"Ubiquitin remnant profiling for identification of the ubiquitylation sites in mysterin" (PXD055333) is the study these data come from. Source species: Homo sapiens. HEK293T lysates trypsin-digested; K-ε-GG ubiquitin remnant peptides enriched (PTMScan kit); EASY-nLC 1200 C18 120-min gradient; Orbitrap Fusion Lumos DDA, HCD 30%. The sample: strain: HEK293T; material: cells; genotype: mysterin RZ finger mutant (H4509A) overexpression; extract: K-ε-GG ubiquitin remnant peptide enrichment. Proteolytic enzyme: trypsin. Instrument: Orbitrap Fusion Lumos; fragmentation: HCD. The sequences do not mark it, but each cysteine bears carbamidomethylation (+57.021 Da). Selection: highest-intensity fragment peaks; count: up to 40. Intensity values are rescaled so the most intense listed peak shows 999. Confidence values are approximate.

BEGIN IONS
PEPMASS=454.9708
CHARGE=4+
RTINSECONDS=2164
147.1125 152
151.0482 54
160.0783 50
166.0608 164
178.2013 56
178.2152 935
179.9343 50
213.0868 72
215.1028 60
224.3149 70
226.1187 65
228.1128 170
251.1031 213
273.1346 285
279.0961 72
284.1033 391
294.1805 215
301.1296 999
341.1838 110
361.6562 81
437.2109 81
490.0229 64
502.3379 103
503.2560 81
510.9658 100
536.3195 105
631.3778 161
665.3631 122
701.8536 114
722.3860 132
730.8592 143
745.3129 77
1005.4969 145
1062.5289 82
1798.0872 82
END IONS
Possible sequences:
* YHPDKNPNEGEK(+114.04)FK	99%
Formula: C80H117N23O26
Calculated mass: 1815.8540 Da
Precursor error: +0.0 ppm
Bonds covered: 7 of 13
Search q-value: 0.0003
Source protein: DnaJ homolog subfamily A member 1 (DNAJA1, P31689)
Residues: 33-46
Taxon: Homo sapiens
Stretches of unproven order: Y1-H2, P3-N6, P7-E9
Fragment ions: y1+ at 147.1125, a2+ at 273.1346, y2+ at 294.1805, b2+ at 301.1296, internal-PDK at 341.1838, y3+ at 536.3195, y4+ at 665.3631, y5+ at 722.3860, y8+ at 1062.5289